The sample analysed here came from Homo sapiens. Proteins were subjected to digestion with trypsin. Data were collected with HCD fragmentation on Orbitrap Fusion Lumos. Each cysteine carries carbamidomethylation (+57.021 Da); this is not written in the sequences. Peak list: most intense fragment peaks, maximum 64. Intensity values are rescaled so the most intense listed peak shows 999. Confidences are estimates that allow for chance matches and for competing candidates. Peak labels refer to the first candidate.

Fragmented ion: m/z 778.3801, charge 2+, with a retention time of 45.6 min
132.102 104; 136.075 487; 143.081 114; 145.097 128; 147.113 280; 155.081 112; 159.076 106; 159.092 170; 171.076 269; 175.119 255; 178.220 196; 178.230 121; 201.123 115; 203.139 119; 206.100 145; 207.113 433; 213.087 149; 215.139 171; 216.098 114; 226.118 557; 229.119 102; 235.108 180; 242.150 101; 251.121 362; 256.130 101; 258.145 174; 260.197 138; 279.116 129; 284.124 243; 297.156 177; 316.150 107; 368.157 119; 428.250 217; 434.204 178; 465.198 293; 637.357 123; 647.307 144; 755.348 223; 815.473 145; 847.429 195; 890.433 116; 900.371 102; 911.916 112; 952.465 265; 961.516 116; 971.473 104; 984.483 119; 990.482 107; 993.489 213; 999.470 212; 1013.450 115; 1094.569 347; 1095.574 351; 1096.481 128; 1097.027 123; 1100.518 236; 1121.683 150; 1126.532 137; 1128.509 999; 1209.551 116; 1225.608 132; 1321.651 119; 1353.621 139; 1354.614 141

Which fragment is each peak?
y1+ 132.102, imm. Y 136.075, y2+ 203.139, a2+ 207.113, b2+ 235.108, int. PQA 297.156, y4+ 428.250, b6+ 755.348, a8+ 971.473, b8+ 999.470, a9+ 1100.518, b9+ 1128.509, y11+ 1321.651, b11+ 1353.621, b11+ iso1 1354.614

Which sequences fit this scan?
SFSNYRPFEPQAL - 99%

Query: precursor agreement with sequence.
Calc. m/z 778.3806, error -0.7 ppm.